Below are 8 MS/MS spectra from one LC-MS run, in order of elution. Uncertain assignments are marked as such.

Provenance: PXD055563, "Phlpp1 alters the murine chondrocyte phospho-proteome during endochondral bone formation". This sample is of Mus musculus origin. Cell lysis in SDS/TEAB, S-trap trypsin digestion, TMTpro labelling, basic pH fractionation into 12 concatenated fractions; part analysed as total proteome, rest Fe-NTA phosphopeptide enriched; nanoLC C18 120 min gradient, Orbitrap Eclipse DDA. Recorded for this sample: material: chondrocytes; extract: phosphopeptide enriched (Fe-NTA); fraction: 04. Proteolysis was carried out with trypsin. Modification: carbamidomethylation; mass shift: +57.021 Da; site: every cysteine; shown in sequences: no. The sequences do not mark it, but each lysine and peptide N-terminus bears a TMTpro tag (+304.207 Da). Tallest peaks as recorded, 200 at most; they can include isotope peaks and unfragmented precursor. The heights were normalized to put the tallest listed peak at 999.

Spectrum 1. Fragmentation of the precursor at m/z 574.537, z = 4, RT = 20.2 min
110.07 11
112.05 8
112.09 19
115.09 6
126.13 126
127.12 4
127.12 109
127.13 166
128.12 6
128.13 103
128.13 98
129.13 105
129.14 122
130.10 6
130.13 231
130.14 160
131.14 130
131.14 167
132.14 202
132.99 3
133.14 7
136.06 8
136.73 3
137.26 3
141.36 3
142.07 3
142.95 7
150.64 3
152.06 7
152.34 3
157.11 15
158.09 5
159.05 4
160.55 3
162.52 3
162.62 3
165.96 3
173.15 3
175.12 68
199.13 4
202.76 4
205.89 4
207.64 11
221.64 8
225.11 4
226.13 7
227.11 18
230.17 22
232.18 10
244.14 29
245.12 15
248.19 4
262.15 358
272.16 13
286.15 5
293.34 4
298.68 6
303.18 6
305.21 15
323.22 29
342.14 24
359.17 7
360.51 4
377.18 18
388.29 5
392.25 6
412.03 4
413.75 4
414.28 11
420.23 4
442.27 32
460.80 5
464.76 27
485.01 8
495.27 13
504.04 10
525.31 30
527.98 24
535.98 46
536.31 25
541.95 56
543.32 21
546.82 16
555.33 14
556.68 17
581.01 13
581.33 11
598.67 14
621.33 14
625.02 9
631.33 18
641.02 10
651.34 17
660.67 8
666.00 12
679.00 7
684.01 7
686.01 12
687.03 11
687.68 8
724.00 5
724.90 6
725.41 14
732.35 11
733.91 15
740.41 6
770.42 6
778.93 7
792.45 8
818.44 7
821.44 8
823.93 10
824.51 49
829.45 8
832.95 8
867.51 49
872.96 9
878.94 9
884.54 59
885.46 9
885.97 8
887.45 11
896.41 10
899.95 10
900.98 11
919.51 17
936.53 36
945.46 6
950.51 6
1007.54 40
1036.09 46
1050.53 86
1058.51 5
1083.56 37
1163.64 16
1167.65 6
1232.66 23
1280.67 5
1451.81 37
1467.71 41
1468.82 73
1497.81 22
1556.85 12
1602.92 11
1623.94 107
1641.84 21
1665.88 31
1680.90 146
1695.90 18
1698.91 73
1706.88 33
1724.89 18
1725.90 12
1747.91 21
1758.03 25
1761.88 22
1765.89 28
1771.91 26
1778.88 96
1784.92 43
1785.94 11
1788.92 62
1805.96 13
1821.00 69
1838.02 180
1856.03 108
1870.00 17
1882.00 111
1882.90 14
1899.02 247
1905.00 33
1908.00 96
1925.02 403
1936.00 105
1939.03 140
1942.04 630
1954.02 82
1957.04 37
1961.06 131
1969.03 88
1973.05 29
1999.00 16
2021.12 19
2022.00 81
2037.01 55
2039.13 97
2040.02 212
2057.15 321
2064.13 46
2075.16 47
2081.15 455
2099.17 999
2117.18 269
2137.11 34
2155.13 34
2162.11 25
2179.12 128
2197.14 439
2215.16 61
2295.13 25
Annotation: -
What it could be: no confident match

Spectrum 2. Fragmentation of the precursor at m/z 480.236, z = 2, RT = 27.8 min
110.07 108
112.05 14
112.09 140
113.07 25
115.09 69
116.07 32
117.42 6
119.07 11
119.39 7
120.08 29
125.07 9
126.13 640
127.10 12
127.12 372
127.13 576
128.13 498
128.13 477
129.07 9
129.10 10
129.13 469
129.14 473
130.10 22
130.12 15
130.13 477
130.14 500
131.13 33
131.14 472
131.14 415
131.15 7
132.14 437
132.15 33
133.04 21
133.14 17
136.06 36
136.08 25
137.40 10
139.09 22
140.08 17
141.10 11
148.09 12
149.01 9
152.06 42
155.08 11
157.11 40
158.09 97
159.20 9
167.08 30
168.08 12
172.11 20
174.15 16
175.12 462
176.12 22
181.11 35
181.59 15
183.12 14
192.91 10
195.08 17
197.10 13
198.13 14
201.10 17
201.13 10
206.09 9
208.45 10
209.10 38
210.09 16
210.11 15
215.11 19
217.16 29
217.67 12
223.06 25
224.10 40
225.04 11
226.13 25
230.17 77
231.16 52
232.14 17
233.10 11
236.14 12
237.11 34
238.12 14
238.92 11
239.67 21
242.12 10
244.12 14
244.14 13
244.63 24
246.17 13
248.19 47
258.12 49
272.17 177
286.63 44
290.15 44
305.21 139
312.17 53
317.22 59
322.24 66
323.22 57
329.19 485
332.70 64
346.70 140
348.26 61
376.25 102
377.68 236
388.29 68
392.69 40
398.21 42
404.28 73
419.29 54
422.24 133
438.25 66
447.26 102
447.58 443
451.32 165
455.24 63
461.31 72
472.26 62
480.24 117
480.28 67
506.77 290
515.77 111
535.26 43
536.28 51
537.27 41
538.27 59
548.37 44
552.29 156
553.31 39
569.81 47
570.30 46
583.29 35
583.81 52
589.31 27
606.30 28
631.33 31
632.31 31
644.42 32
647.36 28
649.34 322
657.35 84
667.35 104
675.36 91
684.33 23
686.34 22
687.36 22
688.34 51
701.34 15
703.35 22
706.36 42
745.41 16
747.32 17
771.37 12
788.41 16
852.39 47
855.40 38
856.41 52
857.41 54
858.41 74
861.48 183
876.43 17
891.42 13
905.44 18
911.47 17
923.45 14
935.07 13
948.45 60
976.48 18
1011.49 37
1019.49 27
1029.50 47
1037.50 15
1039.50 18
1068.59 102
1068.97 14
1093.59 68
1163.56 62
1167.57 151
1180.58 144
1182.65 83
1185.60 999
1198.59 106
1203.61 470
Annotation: -
What it could be: none found

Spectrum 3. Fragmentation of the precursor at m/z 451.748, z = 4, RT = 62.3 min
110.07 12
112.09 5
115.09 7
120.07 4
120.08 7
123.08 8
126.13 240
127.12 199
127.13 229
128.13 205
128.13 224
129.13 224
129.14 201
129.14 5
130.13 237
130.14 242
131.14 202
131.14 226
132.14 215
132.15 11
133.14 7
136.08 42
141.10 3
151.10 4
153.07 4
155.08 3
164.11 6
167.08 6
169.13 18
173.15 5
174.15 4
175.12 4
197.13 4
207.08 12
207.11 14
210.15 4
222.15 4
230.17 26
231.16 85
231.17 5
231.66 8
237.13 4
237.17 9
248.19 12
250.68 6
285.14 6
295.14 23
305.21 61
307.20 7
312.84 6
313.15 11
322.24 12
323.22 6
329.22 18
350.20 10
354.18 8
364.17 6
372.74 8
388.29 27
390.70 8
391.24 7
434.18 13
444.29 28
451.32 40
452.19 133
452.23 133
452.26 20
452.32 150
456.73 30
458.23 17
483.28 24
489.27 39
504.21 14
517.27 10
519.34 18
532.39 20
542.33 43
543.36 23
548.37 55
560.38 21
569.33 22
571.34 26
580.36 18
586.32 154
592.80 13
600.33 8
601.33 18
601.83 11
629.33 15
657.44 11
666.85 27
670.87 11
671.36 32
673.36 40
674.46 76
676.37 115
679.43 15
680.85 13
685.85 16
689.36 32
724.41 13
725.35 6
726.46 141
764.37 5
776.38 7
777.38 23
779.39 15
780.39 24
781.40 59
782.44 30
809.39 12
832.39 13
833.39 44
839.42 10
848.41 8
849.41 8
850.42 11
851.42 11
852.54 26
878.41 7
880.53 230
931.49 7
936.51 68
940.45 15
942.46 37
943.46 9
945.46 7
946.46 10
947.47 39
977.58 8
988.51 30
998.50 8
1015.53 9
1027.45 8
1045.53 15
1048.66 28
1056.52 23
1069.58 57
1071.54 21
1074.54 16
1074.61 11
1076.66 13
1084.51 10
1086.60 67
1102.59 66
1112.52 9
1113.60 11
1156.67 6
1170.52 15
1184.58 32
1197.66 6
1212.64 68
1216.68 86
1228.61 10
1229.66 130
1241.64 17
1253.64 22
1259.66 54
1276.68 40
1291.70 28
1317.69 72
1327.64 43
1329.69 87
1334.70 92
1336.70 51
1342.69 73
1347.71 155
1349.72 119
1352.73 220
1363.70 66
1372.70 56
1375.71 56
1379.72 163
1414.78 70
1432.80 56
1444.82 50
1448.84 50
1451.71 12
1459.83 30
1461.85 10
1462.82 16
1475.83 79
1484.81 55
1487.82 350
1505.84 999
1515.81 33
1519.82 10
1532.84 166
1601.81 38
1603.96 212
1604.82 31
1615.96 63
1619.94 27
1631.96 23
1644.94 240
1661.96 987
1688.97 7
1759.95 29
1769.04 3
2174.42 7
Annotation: -
What it could be: no reliable match

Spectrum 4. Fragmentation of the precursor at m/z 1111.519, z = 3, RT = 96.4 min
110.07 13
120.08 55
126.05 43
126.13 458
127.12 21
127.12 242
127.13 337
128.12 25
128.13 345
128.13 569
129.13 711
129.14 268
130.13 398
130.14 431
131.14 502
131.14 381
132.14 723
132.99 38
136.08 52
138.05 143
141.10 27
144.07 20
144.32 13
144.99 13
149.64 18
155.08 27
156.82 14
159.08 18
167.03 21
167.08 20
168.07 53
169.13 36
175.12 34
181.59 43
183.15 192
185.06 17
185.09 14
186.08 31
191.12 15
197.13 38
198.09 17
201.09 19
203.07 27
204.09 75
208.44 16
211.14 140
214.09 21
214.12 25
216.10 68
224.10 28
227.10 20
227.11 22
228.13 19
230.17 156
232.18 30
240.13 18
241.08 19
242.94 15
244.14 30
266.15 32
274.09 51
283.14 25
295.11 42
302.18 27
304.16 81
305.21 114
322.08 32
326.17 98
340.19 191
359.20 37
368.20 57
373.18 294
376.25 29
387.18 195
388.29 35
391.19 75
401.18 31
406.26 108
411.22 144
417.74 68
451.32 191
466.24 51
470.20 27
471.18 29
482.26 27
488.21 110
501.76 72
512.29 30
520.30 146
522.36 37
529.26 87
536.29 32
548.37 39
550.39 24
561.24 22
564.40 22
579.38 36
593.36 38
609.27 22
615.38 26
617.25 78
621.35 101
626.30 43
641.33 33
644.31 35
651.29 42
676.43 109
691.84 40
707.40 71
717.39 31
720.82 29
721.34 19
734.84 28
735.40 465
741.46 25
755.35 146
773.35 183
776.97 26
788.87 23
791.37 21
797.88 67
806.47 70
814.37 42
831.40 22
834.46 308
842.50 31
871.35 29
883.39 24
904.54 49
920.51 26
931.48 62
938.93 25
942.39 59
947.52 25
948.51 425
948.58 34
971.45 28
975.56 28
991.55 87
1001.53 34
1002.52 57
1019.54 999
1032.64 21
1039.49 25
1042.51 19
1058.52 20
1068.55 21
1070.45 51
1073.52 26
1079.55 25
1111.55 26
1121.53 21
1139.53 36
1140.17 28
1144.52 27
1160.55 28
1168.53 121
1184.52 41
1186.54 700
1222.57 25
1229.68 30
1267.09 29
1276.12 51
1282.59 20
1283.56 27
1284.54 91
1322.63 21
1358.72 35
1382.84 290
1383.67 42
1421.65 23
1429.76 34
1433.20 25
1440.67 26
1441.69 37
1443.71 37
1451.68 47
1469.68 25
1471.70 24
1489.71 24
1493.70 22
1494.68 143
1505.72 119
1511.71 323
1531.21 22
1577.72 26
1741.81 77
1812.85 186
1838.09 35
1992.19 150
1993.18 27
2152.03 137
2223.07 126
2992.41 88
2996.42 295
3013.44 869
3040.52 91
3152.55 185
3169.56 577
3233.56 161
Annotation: -
What it could be: unknown

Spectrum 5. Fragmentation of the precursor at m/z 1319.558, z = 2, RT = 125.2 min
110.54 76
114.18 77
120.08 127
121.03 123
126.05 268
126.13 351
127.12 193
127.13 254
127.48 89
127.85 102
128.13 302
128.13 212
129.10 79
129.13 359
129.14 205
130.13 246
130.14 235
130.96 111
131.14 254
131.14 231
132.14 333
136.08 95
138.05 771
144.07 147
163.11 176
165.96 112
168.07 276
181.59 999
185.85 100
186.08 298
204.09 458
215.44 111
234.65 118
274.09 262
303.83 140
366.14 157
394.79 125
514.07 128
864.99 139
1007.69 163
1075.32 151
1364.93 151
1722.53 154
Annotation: -
What it could be: unassigned

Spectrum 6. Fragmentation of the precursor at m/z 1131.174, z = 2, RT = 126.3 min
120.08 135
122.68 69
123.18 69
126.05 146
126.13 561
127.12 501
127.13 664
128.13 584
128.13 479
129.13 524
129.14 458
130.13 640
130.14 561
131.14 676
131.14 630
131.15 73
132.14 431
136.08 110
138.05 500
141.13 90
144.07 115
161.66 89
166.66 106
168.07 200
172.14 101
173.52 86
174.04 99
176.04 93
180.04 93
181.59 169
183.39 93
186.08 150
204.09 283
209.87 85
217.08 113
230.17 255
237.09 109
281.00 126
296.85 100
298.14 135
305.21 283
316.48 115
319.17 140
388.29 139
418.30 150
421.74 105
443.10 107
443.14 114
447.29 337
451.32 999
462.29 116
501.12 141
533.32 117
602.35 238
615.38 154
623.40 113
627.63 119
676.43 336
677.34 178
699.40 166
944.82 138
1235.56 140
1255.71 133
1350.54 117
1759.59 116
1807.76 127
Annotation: -
What it could be: not identified

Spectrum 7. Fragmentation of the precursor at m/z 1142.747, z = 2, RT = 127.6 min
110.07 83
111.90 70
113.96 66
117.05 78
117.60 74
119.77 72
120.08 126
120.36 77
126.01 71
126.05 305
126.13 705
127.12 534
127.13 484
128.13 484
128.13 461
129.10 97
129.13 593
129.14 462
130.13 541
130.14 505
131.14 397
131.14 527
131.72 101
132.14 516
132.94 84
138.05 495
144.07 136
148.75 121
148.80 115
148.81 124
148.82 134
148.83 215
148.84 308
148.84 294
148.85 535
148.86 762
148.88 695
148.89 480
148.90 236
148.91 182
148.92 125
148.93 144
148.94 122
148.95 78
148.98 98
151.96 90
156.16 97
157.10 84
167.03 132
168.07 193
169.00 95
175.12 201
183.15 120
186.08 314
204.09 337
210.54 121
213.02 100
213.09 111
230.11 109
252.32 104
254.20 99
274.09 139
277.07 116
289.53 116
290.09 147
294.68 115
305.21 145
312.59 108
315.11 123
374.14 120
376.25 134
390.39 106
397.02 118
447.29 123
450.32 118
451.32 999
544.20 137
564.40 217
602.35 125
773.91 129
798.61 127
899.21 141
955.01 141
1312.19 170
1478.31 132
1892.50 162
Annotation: -
What it could be: none found

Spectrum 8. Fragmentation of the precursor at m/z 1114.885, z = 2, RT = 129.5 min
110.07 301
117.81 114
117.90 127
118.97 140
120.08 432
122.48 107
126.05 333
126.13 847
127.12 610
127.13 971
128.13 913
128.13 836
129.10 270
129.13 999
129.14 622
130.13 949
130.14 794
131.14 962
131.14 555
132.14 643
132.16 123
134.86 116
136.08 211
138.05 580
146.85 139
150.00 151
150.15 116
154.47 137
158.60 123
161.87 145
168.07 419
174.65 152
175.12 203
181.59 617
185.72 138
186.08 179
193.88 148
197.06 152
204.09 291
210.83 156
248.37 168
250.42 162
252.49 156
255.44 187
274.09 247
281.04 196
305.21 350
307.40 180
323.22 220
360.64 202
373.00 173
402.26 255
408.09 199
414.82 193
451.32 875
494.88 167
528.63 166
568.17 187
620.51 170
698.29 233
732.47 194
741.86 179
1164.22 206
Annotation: -
What it could be: unknown